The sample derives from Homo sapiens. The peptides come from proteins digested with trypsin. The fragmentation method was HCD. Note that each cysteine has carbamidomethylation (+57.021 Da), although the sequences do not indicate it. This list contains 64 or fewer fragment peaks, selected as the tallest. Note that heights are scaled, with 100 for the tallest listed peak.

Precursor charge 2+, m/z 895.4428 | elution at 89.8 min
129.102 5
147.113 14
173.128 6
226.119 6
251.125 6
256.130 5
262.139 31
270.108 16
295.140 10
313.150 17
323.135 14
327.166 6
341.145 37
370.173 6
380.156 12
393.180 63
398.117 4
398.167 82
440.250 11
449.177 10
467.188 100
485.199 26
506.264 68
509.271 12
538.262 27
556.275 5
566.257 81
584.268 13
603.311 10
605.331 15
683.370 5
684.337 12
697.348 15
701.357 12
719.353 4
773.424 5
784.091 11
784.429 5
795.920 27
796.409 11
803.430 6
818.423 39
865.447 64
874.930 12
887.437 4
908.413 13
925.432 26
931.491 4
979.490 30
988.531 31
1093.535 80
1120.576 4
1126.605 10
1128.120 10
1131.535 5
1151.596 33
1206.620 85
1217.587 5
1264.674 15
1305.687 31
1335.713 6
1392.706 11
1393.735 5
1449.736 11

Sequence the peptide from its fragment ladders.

In neutral form, the 2+ precursor at m/z 895.4428 has a mass of 1788.871 Da.

For the y series, read from the C-terminus and start from water plus a proton (19.018):
y1 147.113: +128.095 = K
y2 262.139: +115.026 = D
y3 393.180: +131.041 = M
y4 506.264: +113.084 = L/I
y5 605.331: +99.067 = V
y7 865.447: +260.116 = possibly L/I + M(+15.99), or P + Y (order not shown)
y8 979.490: +114.043 = N
y9 1093.535: +114.045 = N
y10 1206.620: +113.085 = L/I
y11 1305.687: +99.067 = V
y12 1392.706: +87.019 = S
y13 1449.736: +57.030 = G
The last y ion falls 340.14 short of MH+, which corresponds to a gap of unknown composition

Beginning at a proton (1.007), read the b ions from the N-terminus:
b 270.108: +269.101 = a gap of unknown composition
b 341.145: +71.037 = A
b 398.167: +57.022 = G
b 485.199: +87.032 = S
b 584.268: +99.069 = V
b 697.348: +113.080 = L/I
b 925.432: +228.084 = possibly M + P, or N + N (order not shown)

Sequence with mass gaps: {269.101}AGSVLNN{260.116}VLMDK. L stands for leucine or isoleucine, which have the same mass.

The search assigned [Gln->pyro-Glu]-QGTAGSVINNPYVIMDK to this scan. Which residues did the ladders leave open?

The gap of 269.101 is [Gln->pyro-Glu]-QGT, calculated 269.101.
The gap of 260.116 is PY, calculated 260.116.
Its calculated mass is 1788.872 Da, and the precursor gives 1788.871.

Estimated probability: 99%
Peaks accounted for: 129.102 is y1-H2O; 147.113 is y1; 262.139 is y2; 270.108 is b3; 313.150 is a4; 323.135 is b4-H2O; 341.145 is b4; 370.173 is a5; 380.156 is b5-H2O; 393.180 is y3; 398.167 is b5; 467.188 is b6-H2O; 485.199 is b6; 506.264 is y4; 538.262 is y9-H2O(2+); 556.275 is a7; 566.257 is b7-H2O; 584.268 is b7; 605.331 is y5; 697.348 is b8; 865.447 is y7; 908.413 is b10-NH3; 925.432 is b10; 979.490 is y8; 1093.535 is y9; 1206.620 is y10; 1305.687 is y11; 1392.706 is y12; 1449.736 is y13